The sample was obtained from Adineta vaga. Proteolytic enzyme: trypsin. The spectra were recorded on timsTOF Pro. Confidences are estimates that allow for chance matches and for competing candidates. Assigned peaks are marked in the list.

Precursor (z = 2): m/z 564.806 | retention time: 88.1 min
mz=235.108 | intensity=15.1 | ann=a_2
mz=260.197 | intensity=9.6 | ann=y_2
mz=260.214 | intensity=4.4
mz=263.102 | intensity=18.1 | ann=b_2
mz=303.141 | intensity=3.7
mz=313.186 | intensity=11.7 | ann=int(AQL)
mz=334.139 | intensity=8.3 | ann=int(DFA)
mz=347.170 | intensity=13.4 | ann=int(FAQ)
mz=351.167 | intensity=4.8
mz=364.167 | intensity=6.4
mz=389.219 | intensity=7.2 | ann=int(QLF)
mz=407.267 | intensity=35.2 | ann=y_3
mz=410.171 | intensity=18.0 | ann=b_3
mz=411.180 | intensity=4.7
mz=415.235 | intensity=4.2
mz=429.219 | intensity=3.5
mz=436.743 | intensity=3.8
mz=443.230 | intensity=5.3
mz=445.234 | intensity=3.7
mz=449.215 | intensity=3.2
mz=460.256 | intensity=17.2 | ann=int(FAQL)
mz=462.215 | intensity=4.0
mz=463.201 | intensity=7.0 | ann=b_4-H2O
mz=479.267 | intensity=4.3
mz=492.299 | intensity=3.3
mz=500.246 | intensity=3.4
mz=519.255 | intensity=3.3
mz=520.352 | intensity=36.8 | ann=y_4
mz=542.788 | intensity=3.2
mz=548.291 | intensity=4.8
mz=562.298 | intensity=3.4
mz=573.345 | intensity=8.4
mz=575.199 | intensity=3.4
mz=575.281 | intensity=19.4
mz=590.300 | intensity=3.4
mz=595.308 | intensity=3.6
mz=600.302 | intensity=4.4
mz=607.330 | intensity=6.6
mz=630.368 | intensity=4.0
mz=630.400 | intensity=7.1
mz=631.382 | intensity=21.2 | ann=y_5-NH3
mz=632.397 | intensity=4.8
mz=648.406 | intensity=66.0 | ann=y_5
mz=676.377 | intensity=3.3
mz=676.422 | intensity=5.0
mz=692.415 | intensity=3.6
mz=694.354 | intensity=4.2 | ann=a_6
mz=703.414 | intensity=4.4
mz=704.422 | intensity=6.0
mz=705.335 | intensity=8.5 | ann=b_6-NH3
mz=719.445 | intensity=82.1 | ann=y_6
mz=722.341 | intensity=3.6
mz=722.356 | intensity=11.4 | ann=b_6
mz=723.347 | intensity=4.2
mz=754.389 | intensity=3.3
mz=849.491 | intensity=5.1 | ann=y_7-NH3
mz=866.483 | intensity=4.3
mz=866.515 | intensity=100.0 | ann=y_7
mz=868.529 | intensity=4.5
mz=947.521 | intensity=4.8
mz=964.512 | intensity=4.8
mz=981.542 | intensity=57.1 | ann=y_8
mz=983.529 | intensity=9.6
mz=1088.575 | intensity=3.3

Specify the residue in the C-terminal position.
Residue: lysine (K).

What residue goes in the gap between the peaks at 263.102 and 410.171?
Difference 147.069, in line with phenylalanine (F) (residue mass 147.068).

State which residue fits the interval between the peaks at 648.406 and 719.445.
The two peaks differ by 71.039; this matches alanine (A), residue mass 71.037.

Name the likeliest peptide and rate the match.
FDFAQLFLK (confident, 99%)

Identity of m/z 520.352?
At m/z 520.352 the ion is y_4, which denotes the last 4 residues (LFLK), charge 1+.

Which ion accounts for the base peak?
That peak, m/z 866.515, is y_7: the last 7 residues (FAQLFLK), charge 1+.

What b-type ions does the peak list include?
b2, b3 and b6.